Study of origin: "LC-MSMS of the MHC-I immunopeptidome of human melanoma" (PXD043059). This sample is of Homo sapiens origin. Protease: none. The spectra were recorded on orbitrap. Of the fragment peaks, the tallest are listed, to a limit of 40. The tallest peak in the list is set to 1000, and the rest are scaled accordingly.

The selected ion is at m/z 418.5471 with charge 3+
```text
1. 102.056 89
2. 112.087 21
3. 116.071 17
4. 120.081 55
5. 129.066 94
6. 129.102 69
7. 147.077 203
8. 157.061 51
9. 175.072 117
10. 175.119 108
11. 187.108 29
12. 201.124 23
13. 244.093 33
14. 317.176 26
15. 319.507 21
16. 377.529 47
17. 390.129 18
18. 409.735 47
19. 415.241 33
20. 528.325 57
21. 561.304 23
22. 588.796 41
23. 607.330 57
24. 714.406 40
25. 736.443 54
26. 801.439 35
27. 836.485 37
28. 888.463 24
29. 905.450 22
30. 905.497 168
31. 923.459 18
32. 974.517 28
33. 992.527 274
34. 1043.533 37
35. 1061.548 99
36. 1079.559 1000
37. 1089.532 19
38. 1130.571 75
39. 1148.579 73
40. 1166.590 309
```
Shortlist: {"SSSSSSWLTRR": "confident"}
PTMs: none | Calculated mass: 1252.6160 Da | Error: +2.8 ppm | Intensity explained: 76% | Bond coverage: 6 of 10 | Protein's organism: Homo sapiens | Stretches of unproven order: S6-R10
Peak identities:
m/z 175.12: y1
m/z 409.74: y6 2+
m/z 905.50: y7
m/z 992.53: y8
m/z 1079.56: y9
m/z 1166.59: y10
m/z 175.07: b2
m/z 415.24: y3-NH3
m/z 528.33: y4-NH3
m/z 714.41: y5-NH3
m/z 801.44: y6-NH3
m/z 888.46: y7-NH3
m/z 974.52: y8-H2O
m/z 1061.55: y9-H2O
m/z 1148.58: y10-H2O
m/z 157.06: b2-H2O
m/z 244.09: b3-H2O
m/z 147.08: a2
m/z 112.09: imm. R-NH3